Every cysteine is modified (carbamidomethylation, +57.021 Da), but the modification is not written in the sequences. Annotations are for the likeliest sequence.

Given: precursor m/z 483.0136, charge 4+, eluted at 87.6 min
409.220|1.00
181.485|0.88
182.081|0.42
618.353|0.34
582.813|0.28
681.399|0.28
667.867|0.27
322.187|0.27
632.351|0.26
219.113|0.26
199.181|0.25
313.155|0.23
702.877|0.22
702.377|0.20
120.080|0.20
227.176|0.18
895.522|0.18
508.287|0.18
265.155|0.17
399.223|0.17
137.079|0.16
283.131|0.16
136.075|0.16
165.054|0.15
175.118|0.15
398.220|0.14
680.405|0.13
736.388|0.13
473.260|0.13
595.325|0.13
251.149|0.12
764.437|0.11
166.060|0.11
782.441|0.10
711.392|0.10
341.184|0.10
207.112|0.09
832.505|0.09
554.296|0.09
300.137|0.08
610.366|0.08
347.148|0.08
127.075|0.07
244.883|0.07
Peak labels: y(1) 175.118 | y(2) 322.187 | y(3) 409.220 | y(4) 508.287 | y(5) 595.325 | b(2) 227.176 | b(7) 895.522 | b(9) 2+ 554.296 | b(10) 2+ 582.813 | b(11) 2+ 632.351 | b(12) 2+ 667.867 | b(13) 2+ 711.392 | b(13)-H2O 2+ 702.377 | b(13)-NH3 2+ 702.877 | a(2) 199.181 | imm F 120.080
Plausible peptides:
  LLLFDRHPDGVASVSFR, probability 0.99
PTMs: none
Elemental formula: C88H137N25O24
Mass error: -0.8 ppm
Share of listed intensity explained: 44%
Bond coverage: 10 of 16
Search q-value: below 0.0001
Protein's organism: Homo sapiens
Observed mass: 1928.025 Da

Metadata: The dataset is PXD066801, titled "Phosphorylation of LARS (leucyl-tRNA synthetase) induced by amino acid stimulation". The sample is from Homo sapiens. Recorded for this sample: strain: HEK293T; material: cells; genotype: overexpression of FLAG-tagged LARS; extract: anti-FLAG affinity purification, in-gel digest of LARS band. The digestion used trypsin. The spectra were recorded on Orbitrap Eclipse.